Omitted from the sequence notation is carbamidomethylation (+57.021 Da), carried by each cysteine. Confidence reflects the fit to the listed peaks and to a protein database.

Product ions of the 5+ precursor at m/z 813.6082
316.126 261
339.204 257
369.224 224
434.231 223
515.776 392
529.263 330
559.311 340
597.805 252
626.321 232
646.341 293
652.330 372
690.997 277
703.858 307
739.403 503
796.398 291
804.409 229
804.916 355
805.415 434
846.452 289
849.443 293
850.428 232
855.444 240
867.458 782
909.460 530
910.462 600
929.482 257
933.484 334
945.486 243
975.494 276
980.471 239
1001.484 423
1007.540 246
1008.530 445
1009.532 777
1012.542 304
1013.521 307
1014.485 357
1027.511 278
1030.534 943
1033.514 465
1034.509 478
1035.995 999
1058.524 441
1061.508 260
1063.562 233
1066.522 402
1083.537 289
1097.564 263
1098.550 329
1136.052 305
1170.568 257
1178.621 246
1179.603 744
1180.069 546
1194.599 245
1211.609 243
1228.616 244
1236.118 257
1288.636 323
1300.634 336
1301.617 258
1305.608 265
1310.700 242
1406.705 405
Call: SKPSEPIQPVNTWEISSLPSSTVTSETLPSSLSPSVEK + a potassium ion in place of a proton (+37.956 Da) (site open) - about even
Peak identities:
559.311	y5
646.341	y6
846.452	y8
933.484	y9
1030.534	y10
515.776	y10^2
1035.995	y20^2
1136.052	y22^2
1236.118	y24^2
1300.634	y25^2
529.263	b5
626.321	b6
739.403	b7
867.458	b8
434.231	b8^2
1063.562	b10
1012.542	y10-H2O
1013.521	y10-NH3
1083.537	y21-H2O^2
1170.568	y23-H2O^2
849.443	b8-H2O
850.428	b8-NH3
339.204	internal PIQ
652.330	internal PSEPIQ

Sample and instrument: The sample originates from Homo sapiens. The sample: material: cells; extract: anti-Flag immunoprecipitation. Enzyme used for proteolysis: trypsin. MS/MS on Q Exactive HF, fragmentation by HCD.